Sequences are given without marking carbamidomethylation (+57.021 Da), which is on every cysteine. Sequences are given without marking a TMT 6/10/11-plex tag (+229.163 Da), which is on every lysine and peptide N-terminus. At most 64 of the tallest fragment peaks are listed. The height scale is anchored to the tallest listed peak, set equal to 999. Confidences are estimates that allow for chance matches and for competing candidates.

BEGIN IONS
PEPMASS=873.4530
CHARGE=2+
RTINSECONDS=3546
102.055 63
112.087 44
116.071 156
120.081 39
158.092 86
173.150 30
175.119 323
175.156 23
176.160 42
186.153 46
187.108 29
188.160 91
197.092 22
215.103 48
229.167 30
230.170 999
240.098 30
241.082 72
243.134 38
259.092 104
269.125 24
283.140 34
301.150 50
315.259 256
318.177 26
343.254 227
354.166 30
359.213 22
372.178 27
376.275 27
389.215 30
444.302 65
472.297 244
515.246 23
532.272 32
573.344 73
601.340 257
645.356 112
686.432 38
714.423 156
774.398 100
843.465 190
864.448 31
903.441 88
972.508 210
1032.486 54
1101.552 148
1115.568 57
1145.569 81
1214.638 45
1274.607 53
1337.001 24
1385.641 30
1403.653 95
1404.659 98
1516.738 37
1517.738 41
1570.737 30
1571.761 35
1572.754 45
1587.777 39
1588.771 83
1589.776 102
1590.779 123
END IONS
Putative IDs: {"IEELEEEIE(+14.02)AE(+14.02)R": "45%", "IEELEEELE(+14.02)AE(+14.02)R": "45%"}
Measured neutral mass: 1744.891 Da
Explained peaks (best match): 102.055 = Imm-E, 112.087 = Imm-R-NH3, 158.092 = y(1)-NH3, 175.119 = y(1), 187.108 = internal E(+14.02)A-CO, 197.092 = internal E(+14.02)A-H2O, 215.103 = internal E(+14.02)A, 230.170 = tag ion, 241.082 = internal EE-H2O, 243.134 = internal EL, 259.092 = internal EE, 301.150 = y(2)-NH3, 315.259 = a(1), 318.177 = y(2), 343.254 = b(1), 354.166 = internal EEL-H2O, 372.178 = internal EEL, 389.215 = y(3), 444.302 = a(2), 472.297 = b(2), 515.246 = y(4)-NH3, 532.272 = y(4), 573.344 = a(3), 601.340 = b(3), 645.356 = y(5), 686.432 = a(4), 714.423 = b(4), 774.398 = y(6), 843.465 = b(5), 864.448 = p-H2O++, 903.441 = y(7), 972.508 = b(6), 1032.486 = y(8), 1101.552 = b(7), 1145.569 = y(9), 1214.638 = b(8), 1274.607 = y(10), 1385.641 = y(11)-H2O, 1403.653 = y(11), 1404.659 = y(11) M+1

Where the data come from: This one is from Mus musculus. Sample conditions: strain: C57BL/6 background; material: tibialis anterior muscle; health: mixed: healthy and Duchenne muscular dystrophy models; time: 16 weeks of age; multiplexed genotypes: wild type, mdx, mdx52 (3 mice each); fraction: IEF fraction 16. The sample was digested using trypsin. The peptide ions were fragmented by HCD; the mass spectrometer was Q Exactive.